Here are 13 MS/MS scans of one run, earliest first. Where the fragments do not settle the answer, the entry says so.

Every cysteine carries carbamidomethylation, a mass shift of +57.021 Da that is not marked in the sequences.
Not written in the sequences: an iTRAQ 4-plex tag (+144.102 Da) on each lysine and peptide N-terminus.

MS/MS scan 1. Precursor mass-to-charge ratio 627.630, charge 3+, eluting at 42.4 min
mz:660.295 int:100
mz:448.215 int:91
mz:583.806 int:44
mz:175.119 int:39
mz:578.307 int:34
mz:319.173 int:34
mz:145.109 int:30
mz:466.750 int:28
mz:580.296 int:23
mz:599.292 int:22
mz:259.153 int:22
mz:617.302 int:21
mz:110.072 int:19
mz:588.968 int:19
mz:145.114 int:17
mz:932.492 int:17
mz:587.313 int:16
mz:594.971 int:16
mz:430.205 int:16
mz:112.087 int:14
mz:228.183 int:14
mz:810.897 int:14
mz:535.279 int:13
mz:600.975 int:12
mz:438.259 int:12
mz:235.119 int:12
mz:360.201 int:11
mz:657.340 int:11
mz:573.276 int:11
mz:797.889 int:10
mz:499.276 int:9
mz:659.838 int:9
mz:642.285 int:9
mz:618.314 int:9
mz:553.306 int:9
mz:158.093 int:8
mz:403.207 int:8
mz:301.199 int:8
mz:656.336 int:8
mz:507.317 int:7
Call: NTSTS[+79.9663]PHKPDEGSR (confidence 0.90); else NTS[+79.9663]TSPHKPDEGSR (confidence 0.05)
Too few site-determining ions to place the modification firmly.
Matched peaks, assuming the first:
imm. H: 110.072
imm. R-17: 112.087
tag ion: 145.109
y1-17: 158.093
y1: 175.119
internal-PH: 235.119
b1: 259.153
y3: 319.173
b2: 360.201
b3-17: 430.205
y4: 448.215
y7^2: 466.750
internal-PHK: 507.317
y8^2: 535.279
y9^2: 583.806
precursor-98^3: 594.971
b5-98: 617.302
y10-98^2: 618.314
y6-18: 642.285
y6: 660.295
y7: 932.492

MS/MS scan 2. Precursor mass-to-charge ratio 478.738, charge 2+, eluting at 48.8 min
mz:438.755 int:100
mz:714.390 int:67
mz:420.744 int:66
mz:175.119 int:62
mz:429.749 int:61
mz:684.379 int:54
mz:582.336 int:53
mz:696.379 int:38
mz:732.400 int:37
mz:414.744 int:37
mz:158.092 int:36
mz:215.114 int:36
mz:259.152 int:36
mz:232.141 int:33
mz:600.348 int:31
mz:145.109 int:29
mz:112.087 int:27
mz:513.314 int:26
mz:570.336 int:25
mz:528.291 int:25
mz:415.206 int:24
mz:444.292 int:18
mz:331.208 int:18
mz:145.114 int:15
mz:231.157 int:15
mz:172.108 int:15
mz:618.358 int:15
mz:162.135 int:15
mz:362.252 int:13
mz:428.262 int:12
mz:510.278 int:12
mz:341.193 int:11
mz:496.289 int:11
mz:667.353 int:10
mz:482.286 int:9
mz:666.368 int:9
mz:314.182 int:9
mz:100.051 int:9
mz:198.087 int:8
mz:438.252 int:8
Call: NSS[+79.9663]LVGR (confidence 0.95)
Matched peaks:
imm. R-17: 112.087
tag ion: 145.109
y1-17: 158.092
y1: 175.119
y2-17: 215.114
a1: 231.157
y2: 232.141
b1: 259.152
y3-17: 314.182
y3: 331.208
b3-98: 415.206
precursor-98^2: 429.749
y4: 444.292
y5-98: 513.314
b4-98: 528.291
y6-98: 600.348
b6-98: 684.379

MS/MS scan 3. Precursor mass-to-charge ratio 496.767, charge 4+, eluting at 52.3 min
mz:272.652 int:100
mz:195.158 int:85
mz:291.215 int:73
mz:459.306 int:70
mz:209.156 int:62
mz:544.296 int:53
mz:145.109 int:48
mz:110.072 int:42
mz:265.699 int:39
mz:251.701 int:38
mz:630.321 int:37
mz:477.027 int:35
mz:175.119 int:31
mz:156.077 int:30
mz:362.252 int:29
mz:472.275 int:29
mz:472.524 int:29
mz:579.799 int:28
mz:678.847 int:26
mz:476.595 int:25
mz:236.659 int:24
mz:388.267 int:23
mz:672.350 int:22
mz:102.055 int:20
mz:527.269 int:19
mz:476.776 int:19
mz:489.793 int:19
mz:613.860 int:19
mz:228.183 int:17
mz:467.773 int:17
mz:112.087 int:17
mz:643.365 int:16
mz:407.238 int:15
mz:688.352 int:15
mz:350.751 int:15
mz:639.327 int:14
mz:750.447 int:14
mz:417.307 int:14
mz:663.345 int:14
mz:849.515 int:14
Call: KLPTSEEERS[+79.9663]PAK (confidence 0.90); else KLPTS[+79.9663]EEERSPAK (confidence 0.05)
Too few site-determining ions to place the modification firmly.
Matched peaks, assuming the first:
imm. E: 102.055
imm. R-17: 112.087
tag ion: 145.109
b1^2: 209.156
b2^2: 265.699
y1: 291.215
y2: 362.252
y6-98^2: 407.238
b1: 417.307
y3: 459.306
precursor-98^4: 472.275
precursor-98^4 13C: 472.524
y9-98^2: 579.799
y10-98^2: 630.321
y11-98^2: 678.847

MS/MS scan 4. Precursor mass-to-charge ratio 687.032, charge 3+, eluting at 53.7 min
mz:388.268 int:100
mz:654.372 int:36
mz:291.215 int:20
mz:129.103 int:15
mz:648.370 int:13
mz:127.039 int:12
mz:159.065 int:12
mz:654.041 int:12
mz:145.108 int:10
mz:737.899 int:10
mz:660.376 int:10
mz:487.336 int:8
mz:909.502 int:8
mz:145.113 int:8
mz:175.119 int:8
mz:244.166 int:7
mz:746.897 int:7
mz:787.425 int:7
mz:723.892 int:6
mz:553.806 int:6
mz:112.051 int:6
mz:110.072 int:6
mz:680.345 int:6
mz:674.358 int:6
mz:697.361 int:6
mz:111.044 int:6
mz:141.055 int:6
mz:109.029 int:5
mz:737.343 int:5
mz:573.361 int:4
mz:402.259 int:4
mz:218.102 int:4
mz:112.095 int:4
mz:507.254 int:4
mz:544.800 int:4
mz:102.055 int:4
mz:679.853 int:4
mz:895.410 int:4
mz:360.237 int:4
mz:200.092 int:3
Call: TRS[+79.9663]ESEKSAEVVPK (confidence 0.55); else TRSES[+79.9663]EKSAEVVPK (confidence 0.35); else TRSESEKS[+79.9663]AEVVPK (confidence 0.05)
Too few site-determining ions to place the modification firmly.
Matched peaks, assuming the first:
imm. E: 102.055
tag ion: 145.108
y1: 291.215
internal-KS: 360.237
y2: 388.268
b2: 402.259
y3: 487.336
b7-98^2: 544.800
y8^2: 573.361
precursor-98^3: 654.372
b10^2: 737.343
b12-98^2: 787.425

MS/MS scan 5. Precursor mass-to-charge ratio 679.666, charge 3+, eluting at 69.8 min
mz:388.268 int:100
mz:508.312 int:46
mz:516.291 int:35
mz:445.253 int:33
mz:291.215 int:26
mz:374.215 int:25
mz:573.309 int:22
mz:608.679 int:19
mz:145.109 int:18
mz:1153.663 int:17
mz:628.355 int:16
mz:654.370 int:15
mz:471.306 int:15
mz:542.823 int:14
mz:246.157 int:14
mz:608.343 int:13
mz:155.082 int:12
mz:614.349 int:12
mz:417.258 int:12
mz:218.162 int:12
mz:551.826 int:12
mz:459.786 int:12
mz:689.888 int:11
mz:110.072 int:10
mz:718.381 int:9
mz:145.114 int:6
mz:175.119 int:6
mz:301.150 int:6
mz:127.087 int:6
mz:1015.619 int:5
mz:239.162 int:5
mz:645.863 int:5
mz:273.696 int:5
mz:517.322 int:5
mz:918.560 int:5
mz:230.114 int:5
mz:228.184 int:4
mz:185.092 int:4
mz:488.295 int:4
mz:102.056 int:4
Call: TQAAGPS[+79.9663]SPPRPPT[+79.9663]PK (confidence 0.70); else TQAAGPSS[+79.9663]PPRPPT[+79.9663]PK (confidence 0.30)
Too few site-determining ions to place the modification firmly.
Matched peaks, assuming the first:
internal-GP-28: 127.087
tag ion: 145.109
internal-GP: 155.082
internal-SP: 185.092
a1: 218.162
b1: 246.157
y1: 291.215
b2: 374.215
y2: 388.268
a3: 417.258
b3: 445.253
y7-98^2: 459.786
y3-98: 471.306
a4: 488.295
y8-98^2: 508.312
b4: 516.291
y9-98^2: 551.826
b5: 573.309
y7-98: 918.560
y8-98: 1015.619

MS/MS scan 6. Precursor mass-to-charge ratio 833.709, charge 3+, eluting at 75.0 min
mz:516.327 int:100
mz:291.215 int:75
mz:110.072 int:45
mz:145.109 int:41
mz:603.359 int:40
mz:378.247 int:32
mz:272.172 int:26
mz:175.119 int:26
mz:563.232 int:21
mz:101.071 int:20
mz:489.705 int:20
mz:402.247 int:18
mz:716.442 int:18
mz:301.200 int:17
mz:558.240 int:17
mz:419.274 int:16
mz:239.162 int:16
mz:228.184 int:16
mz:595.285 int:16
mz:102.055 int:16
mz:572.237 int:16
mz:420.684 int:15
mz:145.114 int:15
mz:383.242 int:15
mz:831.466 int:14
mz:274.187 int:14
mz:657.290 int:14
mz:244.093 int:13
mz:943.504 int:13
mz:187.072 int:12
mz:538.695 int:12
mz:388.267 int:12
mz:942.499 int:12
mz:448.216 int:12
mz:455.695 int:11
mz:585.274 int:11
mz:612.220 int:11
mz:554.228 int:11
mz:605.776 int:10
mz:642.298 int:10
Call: SESHGES[+79.9663]SSELGEQDLSPQK (confidence 0.85); else SESHGESSS[+79.9663]ELGEQDLSPQK (confidence 0.05); else SESHGESS[+79.9663]SELGEQDLSPQK (confidence 0.05)
Too few site-determining ions to place the modification firmly.
Matched peaks, assuming the first:
imm. Q: 101.071
imm. E: 102.055
imm. H: 110.072
tag ion: 145.109
internal-GE: 187.072
internal-QD: 244.093
y1-17: 274.187
y1: 291.215
y2-17: 402.247
y2: 419.274
b7-98^2: 420.684
b3: 448.216
y3: 516.327
b10-98^2: 572.237
b4: 585.274
y4: 603.359
b10-18^2: 612.220
b5: 642.298
b12-98^2: 657.290
y5: 716.442
y6: 831.466
y7-17: 942.499
y7-17 13C: 943.504

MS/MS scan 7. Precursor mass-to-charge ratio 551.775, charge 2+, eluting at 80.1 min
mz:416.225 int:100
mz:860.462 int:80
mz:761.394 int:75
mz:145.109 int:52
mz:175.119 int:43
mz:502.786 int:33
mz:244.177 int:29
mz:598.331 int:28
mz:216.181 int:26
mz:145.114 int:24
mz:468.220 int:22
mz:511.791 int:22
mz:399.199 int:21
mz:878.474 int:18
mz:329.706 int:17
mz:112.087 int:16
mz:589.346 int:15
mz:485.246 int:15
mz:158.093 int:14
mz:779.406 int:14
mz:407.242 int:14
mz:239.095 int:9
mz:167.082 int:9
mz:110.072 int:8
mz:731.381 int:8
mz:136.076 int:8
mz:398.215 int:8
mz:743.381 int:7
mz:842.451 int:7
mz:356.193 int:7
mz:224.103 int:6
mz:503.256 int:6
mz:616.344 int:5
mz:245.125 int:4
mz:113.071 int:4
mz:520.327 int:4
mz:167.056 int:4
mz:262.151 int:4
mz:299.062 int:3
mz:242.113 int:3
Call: VYLS[+79.9663]PGSR (confidence 0.99)
Matched peaks:
imm. R-17: 112.087
imm. Y: 136.076
tag ion: 145.109
y1-17: 158.093
y1: 175.119
a1: 216.181
internal-PGS-18: 224.103
internal-PGS: 242.113
b1: 244.177
y2-17: 245.125
y2: 262.151
y4-18: 398.215
y4-17: 399.199
b2: 407.242
y4: 416.225
y5-98: 485.246
precursor-98^2: 502.786
b3: 520.327
b4-98: 589.346
y6-98: 598.331
y7-98: 761.394

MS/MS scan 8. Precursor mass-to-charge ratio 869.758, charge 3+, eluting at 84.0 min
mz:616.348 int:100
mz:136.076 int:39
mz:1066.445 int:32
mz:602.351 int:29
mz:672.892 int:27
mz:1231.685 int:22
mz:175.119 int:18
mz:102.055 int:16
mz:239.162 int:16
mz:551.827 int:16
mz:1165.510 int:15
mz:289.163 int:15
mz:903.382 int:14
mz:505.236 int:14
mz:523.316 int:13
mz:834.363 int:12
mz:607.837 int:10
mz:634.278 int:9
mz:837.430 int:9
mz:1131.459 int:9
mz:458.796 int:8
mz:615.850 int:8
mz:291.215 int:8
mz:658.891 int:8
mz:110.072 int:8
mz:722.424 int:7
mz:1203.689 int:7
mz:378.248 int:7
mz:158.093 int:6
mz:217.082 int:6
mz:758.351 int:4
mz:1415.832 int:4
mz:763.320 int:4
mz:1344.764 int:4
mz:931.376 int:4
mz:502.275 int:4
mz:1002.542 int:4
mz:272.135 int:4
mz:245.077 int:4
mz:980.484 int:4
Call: RLKTEEGEIVYS[+79.9663]AEESENR (confidence 0.99)
Matched peaks:
imm. E: 102.055
imm. Y: 136.076
y1-17: 158.093
y1: 175.119
internal-ES: 217.082
y2-17: 272.135
y2: 289.163
b5^2: 458.796
y4: 505.236
b6^2: 523.316
b7^2: 551.827
b8-17^2: 607.837
b8^2: 616.348
y5: 634.278
b9^2: 672.892
b10^2: 722.424
y6: 763.320
y7: 834.363
y8-98: 903.382
y9-98: 1066.445
y10-98: 1165.510
a8: 1203.689
b8: 1231.685
b9: 1344.764

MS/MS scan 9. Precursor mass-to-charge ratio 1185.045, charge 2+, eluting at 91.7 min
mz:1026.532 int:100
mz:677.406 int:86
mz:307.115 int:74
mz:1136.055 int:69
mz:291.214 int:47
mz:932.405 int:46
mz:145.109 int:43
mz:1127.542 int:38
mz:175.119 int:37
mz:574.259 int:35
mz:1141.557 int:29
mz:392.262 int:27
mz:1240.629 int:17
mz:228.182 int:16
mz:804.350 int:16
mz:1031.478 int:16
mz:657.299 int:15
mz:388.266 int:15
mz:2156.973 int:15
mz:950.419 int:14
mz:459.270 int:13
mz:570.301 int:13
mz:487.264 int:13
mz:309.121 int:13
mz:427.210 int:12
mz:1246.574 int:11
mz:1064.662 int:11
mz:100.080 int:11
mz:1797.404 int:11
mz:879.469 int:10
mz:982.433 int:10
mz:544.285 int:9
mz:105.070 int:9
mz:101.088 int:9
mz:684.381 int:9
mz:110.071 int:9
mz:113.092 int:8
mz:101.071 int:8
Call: SS[+79.9663]GSETEQVVDFSDRETK (confidence 0.30); else S[+79.9663]SGSETEQVVDFSDRETK (confidence 0.25); else SSGS[+79.9663]ETEQVVDFSDRETK (confidence 0.25); else SSGSET[+79.9663]EQVVDFSDRETK (confidence 0.15)
Too few site-determining ions to place the modification firmly.
Matched peaks, assuming the first:
imm. Q: 101.071
tag ion: 145.109
y1: 291.214
y2: 392.262
b5-98: 574.259
y4: 677.406
b7-98: 804.350
y6: 879.469
b8-98: 932.405
y7: 1026.532
b9-98: 1031.478
precursor-98^2: 1136.055
y8: 1141.557
y9: 1240.629

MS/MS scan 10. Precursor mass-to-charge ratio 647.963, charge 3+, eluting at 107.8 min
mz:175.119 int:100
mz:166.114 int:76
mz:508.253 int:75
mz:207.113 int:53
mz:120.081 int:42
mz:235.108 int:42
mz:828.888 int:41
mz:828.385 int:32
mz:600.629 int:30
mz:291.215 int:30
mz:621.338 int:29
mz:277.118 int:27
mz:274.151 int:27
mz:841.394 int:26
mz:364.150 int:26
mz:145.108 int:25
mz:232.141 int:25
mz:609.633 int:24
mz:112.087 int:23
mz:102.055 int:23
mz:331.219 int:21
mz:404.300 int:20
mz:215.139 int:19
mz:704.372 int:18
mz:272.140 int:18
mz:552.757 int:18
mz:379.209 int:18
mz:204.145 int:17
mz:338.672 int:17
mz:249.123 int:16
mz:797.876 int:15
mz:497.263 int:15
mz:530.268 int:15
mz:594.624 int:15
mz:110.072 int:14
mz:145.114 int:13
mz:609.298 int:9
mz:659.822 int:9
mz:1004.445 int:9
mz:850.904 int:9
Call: SFELTTS[+79.9663]FEESERR (confidence 0.40); else SFELT[+79.9663]TSFEESERR (confidence 0.40); else SFELTT[+79.9663]SFEESERR (confidence 0.20)
Too few site-determining ions to place the modification firmly.
Matched peaks, assuming the first:
imm. E: 102.055
imm. R-17: 112.087
imm. F: 120.081
tag ion: 145.108
y2^2: 166.114
y1: 175.119
a1: 204.145
internal-LT: 215.139
b1: 232.141
internal-FE-28: 249.123
y4^2: 274.151
internal-FE: 277.118
y2: 331.219
y5^2: 338.672
b2: 379.209
b3: 508.253
y4-17: 530.268
b4: 621.338
b5-18: 704.372

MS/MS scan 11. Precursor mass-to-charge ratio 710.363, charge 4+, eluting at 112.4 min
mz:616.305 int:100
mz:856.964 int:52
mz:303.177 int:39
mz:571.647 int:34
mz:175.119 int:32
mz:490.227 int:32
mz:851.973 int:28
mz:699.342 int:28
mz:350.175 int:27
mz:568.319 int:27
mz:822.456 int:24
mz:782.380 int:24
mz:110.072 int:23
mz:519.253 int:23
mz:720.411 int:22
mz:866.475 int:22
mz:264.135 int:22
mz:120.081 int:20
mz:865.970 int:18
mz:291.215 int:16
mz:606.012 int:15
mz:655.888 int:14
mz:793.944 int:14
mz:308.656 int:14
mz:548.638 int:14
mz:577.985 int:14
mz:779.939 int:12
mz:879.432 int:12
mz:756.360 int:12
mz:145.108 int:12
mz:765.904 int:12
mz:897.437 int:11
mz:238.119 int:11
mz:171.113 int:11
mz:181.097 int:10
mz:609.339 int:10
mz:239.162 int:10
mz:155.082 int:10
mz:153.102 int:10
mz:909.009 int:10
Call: ETDKYIKEFGSLPTT[+79.9663]PSEQR (confidence 0.98)
Matched peaks:
imm. F: 120.081
tag ion: 145.108
y1: 175.119
y2: 303.177
y5^2: 308.656
y6-98^2: 350.175
b3: 490.227
y4: 519.253
b10^3: 548.638
y5: 616.305
b7^2: 655.888
y6-98: 699.342
b8^2: 720.411
b9^2: 793.944
b10^2: 822.456
b11-18^2: 856.964
b11^2: 865.970
b11^2 13C: 866.475
y8-98: 897.437

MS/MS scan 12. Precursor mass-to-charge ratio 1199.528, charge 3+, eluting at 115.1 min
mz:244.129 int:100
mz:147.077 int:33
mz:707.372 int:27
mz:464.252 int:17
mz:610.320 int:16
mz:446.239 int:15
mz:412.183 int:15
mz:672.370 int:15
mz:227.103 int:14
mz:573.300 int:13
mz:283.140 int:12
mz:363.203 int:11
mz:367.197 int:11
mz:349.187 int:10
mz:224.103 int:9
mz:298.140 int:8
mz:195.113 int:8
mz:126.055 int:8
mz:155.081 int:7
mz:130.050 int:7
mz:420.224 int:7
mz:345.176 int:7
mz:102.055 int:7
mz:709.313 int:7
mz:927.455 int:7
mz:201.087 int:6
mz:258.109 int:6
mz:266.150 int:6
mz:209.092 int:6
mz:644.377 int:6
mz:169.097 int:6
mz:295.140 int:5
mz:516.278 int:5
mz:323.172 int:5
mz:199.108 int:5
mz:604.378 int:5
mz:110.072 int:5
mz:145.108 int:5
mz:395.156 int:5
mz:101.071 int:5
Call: LEEGVASDEEEAEGAEPGS[+79.9663]APGQEPEAPPPATPQ (confidence 0.45); else LEEGVAS[+79.9663]DEEEAEGAEPGSAPGQEPEAPPPATPQ (confidence 0.15); else something unlisted (confidence 0.40)
Too few site-determining ions to place the modification firmly.
Matched peaks, assuming the first:
imm. Q: 101.071
imm. E: 102.055
y1-17: 130.050
tag ion: 145.108
y1: 147.077
internal-PG: 155.081
internal-AP: 169.097
internal-PP: 195.113
internal-TP: 199.108
internal-EA: 201.087
y2-17: 227.103
y2: 244.129
internal-QE: 258.109
internal-APP: 266.150
internal-PGQ: 283.140
internal-AEP: 298.140
y3: 345.176
internal-APPP: 363.203
internal-PPAT: 367.197
internal-PGQE: 412.183
internal-PPPAT: 464.252
b3: 516.278
b4: 573.300
y6: 610.320
a5: 644.377
b5: 672.370
y7: 707.372
b8-18: 927.455

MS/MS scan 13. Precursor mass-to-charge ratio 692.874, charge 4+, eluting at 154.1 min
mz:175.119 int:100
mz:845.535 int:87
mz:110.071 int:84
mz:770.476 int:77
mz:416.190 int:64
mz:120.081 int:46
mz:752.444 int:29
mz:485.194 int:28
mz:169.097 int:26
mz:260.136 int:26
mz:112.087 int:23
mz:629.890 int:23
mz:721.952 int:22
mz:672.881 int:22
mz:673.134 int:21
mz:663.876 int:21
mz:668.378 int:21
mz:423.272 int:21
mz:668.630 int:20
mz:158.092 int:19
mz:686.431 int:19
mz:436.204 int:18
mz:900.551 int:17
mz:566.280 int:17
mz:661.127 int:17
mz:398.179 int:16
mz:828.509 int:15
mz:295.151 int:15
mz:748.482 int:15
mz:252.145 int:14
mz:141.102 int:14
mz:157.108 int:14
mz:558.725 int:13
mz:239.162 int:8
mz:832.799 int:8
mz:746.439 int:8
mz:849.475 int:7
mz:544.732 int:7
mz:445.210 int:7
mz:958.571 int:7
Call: DSS[+79.9663]PSRDFLPALGSLRPPIIIHR (confidence 0.75); else DS[+79.9663]SPSRDFLPALGSLRPPIIIHR (confidence 0.20)
Too few site-determining ions to place the modification firmly.
Matched peaks, assuming the first:
imm. H: 110.071
imm. R-17: 112.087
imm. F: 120.081
internal-PA-28: 141.102
y1-18: 157.108
y1-17: 158.092
internal-PA: 169.097
y1: 175.119
b1: 260.136
y2-17: 295.151
b3-98: 416.190
y7^2: 423.272
b7-98^2: 436.204
b7^2: 485.194
b8^2: 558.725
b9-98^2: 566.280
y11^2: 629.890
precursor-98^4: 668.378
precursor-98^4 13C: 668.630
y12^2: 686.431
y13^2: 721.952
y6: 748.482
y20^3: 752.444
y14^2: 770.476
y7-17: 828.509
y7: 845.535
y16^2: 900.551

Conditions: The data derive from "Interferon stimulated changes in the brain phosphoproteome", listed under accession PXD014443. The sample originates from Mus musculus. The study asks how type I interferon (IFN-α) changes protein phosphorylation in the brain. Primary mouse microglia and astrocytes were treated with IFN-α for 0, 5, 15 and 30 min, and cerebella of transgenic GIFN39 mice with brain-targeted IFN-α production were compared with wild-type mice. Conditions were multiplexed with isobaric labels, and peptides were split into phospho-enriched and non-phosphorylated populations with HILIC fractionation. Conditions of this sample: material: primary astrocytes; extract: singly phosphorylated peptides; fraction: 2. Proteolytic enzyme: trypsin. These spectra were measured on Q Exactive.